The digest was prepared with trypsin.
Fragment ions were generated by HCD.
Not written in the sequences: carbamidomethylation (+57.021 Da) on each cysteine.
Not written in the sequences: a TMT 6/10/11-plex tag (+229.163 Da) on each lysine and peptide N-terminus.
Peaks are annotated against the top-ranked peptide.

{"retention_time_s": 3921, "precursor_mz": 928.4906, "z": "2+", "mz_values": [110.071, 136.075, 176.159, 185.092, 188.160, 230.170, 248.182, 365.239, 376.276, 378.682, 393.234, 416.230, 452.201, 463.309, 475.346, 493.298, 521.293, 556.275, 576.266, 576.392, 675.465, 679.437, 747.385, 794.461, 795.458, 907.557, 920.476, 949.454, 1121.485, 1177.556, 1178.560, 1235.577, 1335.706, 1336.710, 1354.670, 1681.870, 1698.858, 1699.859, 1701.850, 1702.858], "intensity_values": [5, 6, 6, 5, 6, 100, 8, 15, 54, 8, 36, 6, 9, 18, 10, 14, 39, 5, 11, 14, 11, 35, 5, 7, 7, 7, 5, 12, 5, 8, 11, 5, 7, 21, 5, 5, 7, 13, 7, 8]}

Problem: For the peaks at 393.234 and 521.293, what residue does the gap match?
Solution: The residue mass of glutamine (Q) is 128.059, which matches the gap of 128.059.

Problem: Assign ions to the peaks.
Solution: 376.276 y1 +K, 475.346 y2 +V, 679.437 y4 +GF, 794.461 y5 +D, 907.557 y6 +I, 1335.706 y10, 393.234 b1 +Y, 521.293 b2 +Q, 747.385 b4 +PE, 949.454 b6 +SD, 1177.556 b8 +ID, 365.239 a1, 493.298 a2, 136.075 immonium Y, 230.170 intact tag, 1178.560 b8 13C

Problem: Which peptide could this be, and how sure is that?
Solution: YQPESDIDGFVK
Confidence in the match: 0.99
Not ruled out: n/a

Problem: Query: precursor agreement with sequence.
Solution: The calculated m/z comes out at 928.4957, for an error of -5.5 ppm.

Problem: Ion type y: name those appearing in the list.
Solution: y1, y2, y4, y5, y6 and y10.

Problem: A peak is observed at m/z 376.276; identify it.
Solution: The peak at m/z 376.276 is y1: the last residue (K), charge 1+.